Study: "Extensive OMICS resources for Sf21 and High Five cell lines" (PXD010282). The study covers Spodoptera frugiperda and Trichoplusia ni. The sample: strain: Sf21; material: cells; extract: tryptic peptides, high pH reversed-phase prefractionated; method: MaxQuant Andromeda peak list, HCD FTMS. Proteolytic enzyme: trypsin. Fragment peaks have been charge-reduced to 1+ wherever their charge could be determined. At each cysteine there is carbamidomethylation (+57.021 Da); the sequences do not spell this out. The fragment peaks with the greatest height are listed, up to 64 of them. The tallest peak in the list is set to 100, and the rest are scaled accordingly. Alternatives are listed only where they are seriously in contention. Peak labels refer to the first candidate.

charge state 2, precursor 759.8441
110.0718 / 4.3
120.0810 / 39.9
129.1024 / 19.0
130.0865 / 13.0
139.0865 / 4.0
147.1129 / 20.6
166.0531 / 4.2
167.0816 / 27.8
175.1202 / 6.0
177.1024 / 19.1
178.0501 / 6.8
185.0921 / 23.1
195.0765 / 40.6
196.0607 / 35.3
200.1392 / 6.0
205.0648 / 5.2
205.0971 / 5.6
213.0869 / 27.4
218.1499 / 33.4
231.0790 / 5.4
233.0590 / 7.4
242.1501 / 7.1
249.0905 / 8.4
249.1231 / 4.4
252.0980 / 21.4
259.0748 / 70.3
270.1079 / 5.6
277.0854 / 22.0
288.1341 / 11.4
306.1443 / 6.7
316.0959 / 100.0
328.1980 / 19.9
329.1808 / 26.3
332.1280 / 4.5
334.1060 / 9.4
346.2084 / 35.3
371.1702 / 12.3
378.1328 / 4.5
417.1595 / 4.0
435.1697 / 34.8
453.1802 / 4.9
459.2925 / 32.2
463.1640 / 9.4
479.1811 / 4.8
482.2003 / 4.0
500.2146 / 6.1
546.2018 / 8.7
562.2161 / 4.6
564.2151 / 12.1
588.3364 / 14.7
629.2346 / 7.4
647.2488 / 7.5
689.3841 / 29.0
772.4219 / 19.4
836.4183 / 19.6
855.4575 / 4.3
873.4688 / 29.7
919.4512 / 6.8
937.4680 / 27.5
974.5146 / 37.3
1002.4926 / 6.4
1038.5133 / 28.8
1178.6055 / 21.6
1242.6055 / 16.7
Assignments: 147.1129 (y1), 218.1499 (y2), 346.2084 (y3), 459.2925 (y4), 588.3364 (y5), 689.3841 (y6), 836.4183 (y7), 937.4680 (y8), 1038.5133 (y9), 1242.6055 (y11), 277.0854 (b2), 334.1060 (b3), 129.1024 (y1-H2O), 130.0865 (y1-NH3), 200.1392 (y2-H2O), 328.1980 (y3-H2O), 329.1808 (y3-NH3), 772.4219 (y7-CH4SO), 873.4688 (y8-CH4SO), 919.4512 (y8-H2O), 974.5146 (y9-CH4SO), 1178.6055 (y11-CH4SO), 213.0869 (b2-CH4SO), 259.0748 (b2-H2O), 270.1079 (b3-CH4SO), 316.0959 (b3-H2O), 463.1640 (b4-H2O), 564.2151 (b5-H2O), 249.0905 (a2), 177.1024 (int. GF-CO), 205.0648 (int. M(+15.99)G), 205.0971 (int. GF), 242.1501 (int. IQ), 249.1231 (int. FT), 288.1341 (int. GFT-H2O), 306.1443 (int. GFT), 378.1328 (int. M(+15.99)TE), 453.1802 (int. M(+15.99)GFT), 479.1811 (int. TM(+15.99)TE), 120.0810 (immonium F)
Sequences that fit:
1. EM(+15.99)GFTTM(+15.99)TEIQAK (0.99)
Mods: oxidation on M2 and oxidation on M7
Molecular formula: C63H103N15O24S2
Monoisotopic mass: 1517.6742 Da
Precursor mass error: -0.4 ppm
Explained intensity: 74%
Cleavages seen: 11 of 12